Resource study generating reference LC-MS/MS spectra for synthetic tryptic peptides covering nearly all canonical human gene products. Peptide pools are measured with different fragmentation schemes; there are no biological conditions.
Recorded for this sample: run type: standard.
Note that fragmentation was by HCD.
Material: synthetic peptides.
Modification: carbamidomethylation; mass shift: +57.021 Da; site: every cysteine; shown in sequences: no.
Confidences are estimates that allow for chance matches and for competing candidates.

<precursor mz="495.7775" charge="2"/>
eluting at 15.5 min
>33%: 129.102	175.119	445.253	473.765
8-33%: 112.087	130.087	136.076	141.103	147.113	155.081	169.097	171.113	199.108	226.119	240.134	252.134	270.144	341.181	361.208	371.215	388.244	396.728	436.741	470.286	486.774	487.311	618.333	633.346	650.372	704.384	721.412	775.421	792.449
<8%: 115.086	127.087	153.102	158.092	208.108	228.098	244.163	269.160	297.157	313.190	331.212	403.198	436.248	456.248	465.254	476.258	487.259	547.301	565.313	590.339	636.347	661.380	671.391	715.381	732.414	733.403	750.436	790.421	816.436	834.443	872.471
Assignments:
| m/z | ion |
|---|---|
| 175.119 | y1+ |
| 388.244 | y3+ |
| 487.311 | y4+ |
| 650.372 | y5+ |
| 721.412 | y6+ |
| 361.208 | y6++ |
| 792.449 | y7+ |
| 396.728 | y7++ |
| 445.253 | y8++ |
| 199.108 | b2+ |
| 270.144 | b3+ |
| 341.181 | b4+ |
| 816.436 | b8+ |
| 158.092 | y1-NH3+ |
| 371.215 | y3-NH3+ |
| 470.286 | y4-NH3+ |
| 633.346 | y5-NH3+ |
| 704.384 | y6-NH3+ |
| 775.421 | y7-NH3+ |
| 872.471 | y8-NH3+ |
| 436.741 | y8-NH3++ |
| 252.134 | b3-H2O+ |
| 171.113 | a2+ |
| 313.190 | a4+ |
| 486.774 | precursor-H2O++ |
| 487.259 | precursor-NH3++ |
| 141.103 | int. PA-CO |
| 169.097 | int. PA |
| 240.134 | int. PAA |
| 403.198 | int. PAAY |
| 476.258 | int. YVGR |
| 112.087 | immonium R-NH3 |
| 136.076 | immonium Y |
Candidate sequences:
1. TPAAYVGRR (secure)
Molecular formula: C43H71N15O12 | Mass error: -0.2 ppm | Matched intensity: 64% | Bond coverage: 7 of 8 | Order not shown by the fragments: G7-R8